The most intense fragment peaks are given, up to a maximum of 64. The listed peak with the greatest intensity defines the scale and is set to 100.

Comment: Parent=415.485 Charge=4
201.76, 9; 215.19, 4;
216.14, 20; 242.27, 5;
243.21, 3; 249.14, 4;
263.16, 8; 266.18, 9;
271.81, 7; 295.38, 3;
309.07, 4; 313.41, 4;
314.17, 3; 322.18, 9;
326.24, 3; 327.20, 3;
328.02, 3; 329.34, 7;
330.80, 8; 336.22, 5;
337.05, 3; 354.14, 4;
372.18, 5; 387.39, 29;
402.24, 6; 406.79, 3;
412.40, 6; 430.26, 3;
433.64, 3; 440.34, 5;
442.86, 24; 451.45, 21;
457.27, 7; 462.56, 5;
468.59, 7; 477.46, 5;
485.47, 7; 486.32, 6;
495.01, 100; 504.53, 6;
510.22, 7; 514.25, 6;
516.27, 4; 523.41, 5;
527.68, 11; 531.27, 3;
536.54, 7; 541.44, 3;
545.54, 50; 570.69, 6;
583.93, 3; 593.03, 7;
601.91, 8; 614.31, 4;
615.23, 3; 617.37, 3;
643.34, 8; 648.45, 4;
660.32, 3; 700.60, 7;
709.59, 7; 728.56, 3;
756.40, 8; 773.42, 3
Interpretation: LKSQLTSQLEEARR (prob. 99%)
Molecular formula: C69H123N23O24
Monoisotopic mass: 1657.9111 Da
Share of listed intensity explained: 47%
Bond coverage: 10 of 13
From protein: Myosin-4 (unc-54, P02566)
Protein's organism: Caenorhabditis elegans
Precursor neutral mass: 1657.911 Da
Annotation: 495.01 y8++; 545.54 y9++; 387.39 y6++; 451.45 y7++; 201.76 y3++; 266.18 y4++; 643.34 y5-NH3 or a6; 457.27 b4; 329.34 b3; 402.24 y3; 242.27 b2; 531.27 y4; 660.32 y5

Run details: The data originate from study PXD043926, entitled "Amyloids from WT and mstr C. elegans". Species of origin: Caenorhabditis elegans. Conditions of this sample: strain: N2; genotype: wild type; material: whole worms; time: young adult; extract: amyloid enrichment (water-recovered, NaCl-precipitated insoluble fraction). enzyme=trypsin. MS/MS on Orbitrap Fusion Lumos, fragmentation by HCD. Fragments were measured at unit resolution, so match them within 0.5 m/z.